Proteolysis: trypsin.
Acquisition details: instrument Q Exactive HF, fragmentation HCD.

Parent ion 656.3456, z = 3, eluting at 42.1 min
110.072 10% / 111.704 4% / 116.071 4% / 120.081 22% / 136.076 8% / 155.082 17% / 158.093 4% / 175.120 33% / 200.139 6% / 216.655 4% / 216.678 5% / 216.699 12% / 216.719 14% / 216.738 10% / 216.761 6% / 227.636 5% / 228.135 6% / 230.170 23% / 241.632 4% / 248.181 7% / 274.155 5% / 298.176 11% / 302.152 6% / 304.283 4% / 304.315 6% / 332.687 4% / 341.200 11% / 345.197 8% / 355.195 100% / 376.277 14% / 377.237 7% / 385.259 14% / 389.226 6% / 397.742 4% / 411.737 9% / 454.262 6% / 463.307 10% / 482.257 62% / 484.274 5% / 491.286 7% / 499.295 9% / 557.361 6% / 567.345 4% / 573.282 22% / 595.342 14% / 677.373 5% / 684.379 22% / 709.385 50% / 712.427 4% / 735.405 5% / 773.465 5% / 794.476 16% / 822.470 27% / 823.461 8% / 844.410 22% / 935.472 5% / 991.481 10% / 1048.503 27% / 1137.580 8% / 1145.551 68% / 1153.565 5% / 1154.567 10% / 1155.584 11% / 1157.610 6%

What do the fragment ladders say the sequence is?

The precursor sits at m/z 656.3456 with charge 3+, so the neutral mass is 1966.015 Da.

y series | from C-terminus | start H2O + H+ (19.018):
y1 175.120: +156.102 = R
y3 385.259: +210.139 = a gap that could be L/I + P
y4 499.295: +114.036 = N
y6 684.379: +185.084 = a gap that could be A + N, or G + Q
y7 844.410: +160.031 = C(+57.02)
y8 991.481: +147.071 = F
y9 1048.503: +57.022 = G
y10 1145.551: +97.048 = P
From the last y ion up to MH+: 821.47 = a stretch that the mass alone does not identify

b series, N-terminal end first, starting from the mass of a proton (1.007):
b1 345.197: +344.190 = D with the terminal +229.16
b2 482.257: +137.060 = H
b3 595.342: +113.085 = L/I
b4 709.385: +114.043 = N
b5 822.470: +113.085 = L/I

Combined: (tmt)-DHLNLPGFC(cam)<185.084>N<210.139>R. These steps give only the mass of each gap. I and L are not distinguished.

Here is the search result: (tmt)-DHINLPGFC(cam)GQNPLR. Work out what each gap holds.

185.084 = GQ (calculated 185.080)
210.139 = PL (calculated 210.137)
Calculated mass 1966.005 Da; observed 1966.015 Da.

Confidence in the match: 99%
Ion assignments:
imm H	110.072
imm F	120.081
int PG	155.082
y1-NH3+	158.093
y1+	175.120
int IN-CO	200.139
int IN	228.135
cleaved tag	230.170
b2++	241.632
b3++	298.176
int PGF	302.152
b1+	345.197
b4++	355.195
y3+	385.259
b5++	411.737
a2+	454.262
b2+	482.257
y4+	499.295
a3+	567.345
y10++	573.282
b3+	595.342
y6+	684.379
b4+	709.385
a5+	794.476
b5+	822.470
y7+	844.410
y8+	991.481
y9+	1048.503
y10+	1145.551